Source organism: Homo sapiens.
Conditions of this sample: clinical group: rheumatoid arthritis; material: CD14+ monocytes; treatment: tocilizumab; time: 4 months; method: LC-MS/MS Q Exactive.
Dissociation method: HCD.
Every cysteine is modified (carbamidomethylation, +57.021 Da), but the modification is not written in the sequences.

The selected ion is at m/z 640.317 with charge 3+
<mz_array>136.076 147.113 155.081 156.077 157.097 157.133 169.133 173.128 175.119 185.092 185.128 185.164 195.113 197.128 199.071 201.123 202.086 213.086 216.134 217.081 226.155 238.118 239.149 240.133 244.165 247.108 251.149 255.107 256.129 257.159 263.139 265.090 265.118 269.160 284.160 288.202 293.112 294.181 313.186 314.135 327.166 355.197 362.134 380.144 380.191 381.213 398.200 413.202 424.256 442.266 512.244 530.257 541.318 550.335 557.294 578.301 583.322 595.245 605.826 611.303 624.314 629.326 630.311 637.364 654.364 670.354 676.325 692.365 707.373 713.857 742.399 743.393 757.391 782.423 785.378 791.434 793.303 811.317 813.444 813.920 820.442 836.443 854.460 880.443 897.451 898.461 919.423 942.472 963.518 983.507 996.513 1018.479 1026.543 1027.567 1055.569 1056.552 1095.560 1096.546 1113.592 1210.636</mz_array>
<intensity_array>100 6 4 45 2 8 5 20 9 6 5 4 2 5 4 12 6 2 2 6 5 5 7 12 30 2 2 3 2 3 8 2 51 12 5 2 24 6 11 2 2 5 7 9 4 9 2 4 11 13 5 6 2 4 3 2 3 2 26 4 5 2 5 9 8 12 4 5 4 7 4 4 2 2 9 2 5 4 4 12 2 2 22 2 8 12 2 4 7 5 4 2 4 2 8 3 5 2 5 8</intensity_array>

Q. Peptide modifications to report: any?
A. No.

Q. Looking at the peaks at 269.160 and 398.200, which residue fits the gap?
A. Measured gap 129.040 versus residue mass 129.043: a match to glutamate (E).

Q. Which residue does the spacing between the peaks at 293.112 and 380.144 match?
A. The match is serine (S): gap 87.032, residue mass 87.032.

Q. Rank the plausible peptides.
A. YESLTDPSKLDSGKELH, very high, 99%

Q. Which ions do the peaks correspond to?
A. imm(Y) at 136.076, y1 at 156.077, int. PS-CO at 157.097, int. SL-CO at 173.128, int. PS at 185.092, int. ES-H2O at 199.071, int. SL at 201.123, int. DP at 213.086, int. SK at 216.134, int. ES at 217.081, y2-H2O at 251.149, a2 at 265.118, y2 at 269.160, b2 at 293.112, int. PSK at 313.186, int. TDP at 314.135, y6-NH3++ at 327.166, b3-H2O at 362.134, b3 at 380.144, y3-H2O at 380.191, y3 at 398.200, y10++ at 557.294, y5 at 583.322, y11++ at 605.826, y6 at 670.354, y13++ at 713.857, y7 at 785.378, y15++ at 813.920, y8-H2O at 880.443, y8 at 898.461, y9 at 1026.543, y10-H2O at 1095.560, y10-NH3 at 1096.546, y10 at 1113.592, y11 at 1210.636

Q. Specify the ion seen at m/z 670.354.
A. At m/z 670.354 the ion is y6, which denotes the last 6 residues (SGKELH), charge 1+.

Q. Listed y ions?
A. y1, y2, y3, y5, y6, y7, y8, y9, y10, y11, y13 and y15.

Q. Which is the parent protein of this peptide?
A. Heat shock protein HSP 90-alpha A2 (HSP90AA2P, Q14568), residues 61 to 77; it is shared, with other genes numbering 1.

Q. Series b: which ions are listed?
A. b2 and b3.